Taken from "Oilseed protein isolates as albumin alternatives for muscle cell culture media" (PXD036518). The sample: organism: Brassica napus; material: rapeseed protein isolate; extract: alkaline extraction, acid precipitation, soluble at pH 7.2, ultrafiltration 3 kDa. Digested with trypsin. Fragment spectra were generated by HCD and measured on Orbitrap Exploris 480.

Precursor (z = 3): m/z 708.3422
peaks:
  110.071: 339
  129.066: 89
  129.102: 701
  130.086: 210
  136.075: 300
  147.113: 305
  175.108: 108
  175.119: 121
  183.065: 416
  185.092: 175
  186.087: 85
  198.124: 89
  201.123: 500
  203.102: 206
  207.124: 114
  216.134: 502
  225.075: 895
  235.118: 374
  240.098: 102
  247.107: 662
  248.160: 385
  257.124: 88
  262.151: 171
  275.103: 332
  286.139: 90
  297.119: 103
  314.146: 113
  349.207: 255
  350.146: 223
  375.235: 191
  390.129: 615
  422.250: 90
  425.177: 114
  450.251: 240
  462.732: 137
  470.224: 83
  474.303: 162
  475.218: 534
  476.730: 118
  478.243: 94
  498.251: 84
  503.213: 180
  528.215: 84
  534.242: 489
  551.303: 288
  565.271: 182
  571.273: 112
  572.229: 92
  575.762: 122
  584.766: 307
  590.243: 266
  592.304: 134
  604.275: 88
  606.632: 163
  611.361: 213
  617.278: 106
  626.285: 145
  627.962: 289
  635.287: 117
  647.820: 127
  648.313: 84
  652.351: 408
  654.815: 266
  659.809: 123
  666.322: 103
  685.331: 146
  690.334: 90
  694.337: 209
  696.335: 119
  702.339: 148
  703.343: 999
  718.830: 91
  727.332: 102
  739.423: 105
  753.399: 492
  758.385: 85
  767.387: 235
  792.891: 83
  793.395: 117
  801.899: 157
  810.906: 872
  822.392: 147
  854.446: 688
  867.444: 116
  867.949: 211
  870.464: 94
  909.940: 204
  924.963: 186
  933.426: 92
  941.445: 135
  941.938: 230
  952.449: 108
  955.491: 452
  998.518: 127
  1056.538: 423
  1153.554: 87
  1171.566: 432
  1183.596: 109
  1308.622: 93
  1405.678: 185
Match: [-17.0265]-QYDISKPHDTTTTTTTTTK
Probability: 99%
Other contenders: none in contention
Modified residues: cyclisation to pyroglutamate on the N-terminus
Monoisotopic mass: 2122.0066 Da
Matched intensity: 71%
Measured neutral mass: 2122.005 Da
Fragment annotation: 110.071 imm. H; 129.102 y1-H2O; 130.086 y1-NH3; 136.075 imm. Y; 147.113 y1; 175.108 y3²⁺; 185.092 internal TT-H2O; 198.124 internal SK-H2O; 201.123 internal IS; 203.102 internal TT; 207.124 internal PH-CO; 216.134 internal SK; 235.118 internal PH; 247.107 a2; 248.160 y2; 275.103 b2; 349.207 y3; 350.146 internal PHD; 390.129 b3; 450.251 y4; 475.218 a4; 476.730 b8²⁺; 478.243 internal KPHD; 503.213 b4; 534.242 b9²⁺; 551.303 y5; 572.229 b5-H2O; 575.762 b10-H2O²⁺; 584.766 b10²⁺; 590.243 b5; 626.285 b11-H2O²⁺; 635.287 b11²⁺; 652.351 y6; 654.815 y12²⁺; 694.337 y13-H2O²⁺; 702.339 prec-H2O³⁺; 703.343 y13²⁺; 727.332 b13-H2O²⁺; 753.399 y7; 758.385 y14-H2O²⁺; 767.387 y14²⁺; 801.899 y15-H2O²⁺; 810.906 y15²⁺; 854.446 y8; 867.444 y16²⁺; 867.949 y16²⁺+i; 924.963 y17²⁺; 952.449 b8; 955.491 y9; 1056.538 y10; 1153.554 y11-H2O; 1171.566 y11; 1308.622 y12; 1405.678 y13